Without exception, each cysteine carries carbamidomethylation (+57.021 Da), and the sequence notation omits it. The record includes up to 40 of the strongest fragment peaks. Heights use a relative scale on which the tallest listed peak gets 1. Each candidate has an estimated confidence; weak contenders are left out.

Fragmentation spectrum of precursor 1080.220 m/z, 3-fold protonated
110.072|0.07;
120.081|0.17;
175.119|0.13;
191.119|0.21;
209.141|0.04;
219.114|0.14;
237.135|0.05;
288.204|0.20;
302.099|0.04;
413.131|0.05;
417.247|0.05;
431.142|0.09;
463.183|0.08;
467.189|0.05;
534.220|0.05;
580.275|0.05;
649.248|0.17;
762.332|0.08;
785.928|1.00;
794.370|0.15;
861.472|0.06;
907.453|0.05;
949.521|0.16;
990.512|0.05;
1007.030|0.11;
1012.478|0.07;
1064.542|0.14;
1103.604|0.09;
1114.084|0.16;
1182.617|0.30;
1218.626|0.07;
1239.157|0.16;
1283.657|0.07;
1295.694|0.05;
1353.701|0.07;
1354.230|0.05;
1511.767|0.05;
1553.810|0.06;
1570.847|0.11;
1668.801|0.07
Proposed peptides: {"AFEDADIIHVDDIVDPVRDLETITEELR": 0.90}
Chemical formula: C141H224N36O51
Calculated monoisotopic mass: 3237.6041 Da
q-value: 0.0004
Source protein: Obg-like ATPase 1 (YchF1, Q9SA73)
Species: Arabidopsis thaliana
Identified fragments: 110.07 Imm-H, 120.08 Imm-F, 175.12 y1, 191.12 a2, 209.14 int. HV-CO, 219.11 b2, 237.14 int. HV, 288.20 y2, 302.10 int. DAD, 417.25 y3, 431.14 int. EDAD, 463.18 b4, 467.19 int. HVDD, 534.22 b5, 649.25 b6, 762.33 b7, 785.93 y13²⁺, 861.47 y7, 949.52 y16²⁺, 990.51 y8, 1007.03 y17²⁺, 1012.48 b9, 1064.54 y18²⁺, 1103.60 y9, 1114.08 y19²⁺, 1182.62 y20²⁺, 1218.63 y10, 1239.16 y21²⁺, 1295.69 y22²⁺, 1553.81 y13-NH3, 1570.85 y13

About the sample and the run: Species of origin: Arabidopsis thaliana. Sample details: strain: Col-0; extract: anti-FLAG immunoprecipitation of pupylated proteins. For digestion, trypsin was used. Instrument used: Orbitrap Fusion Lumos. Fragmentation used: HCD.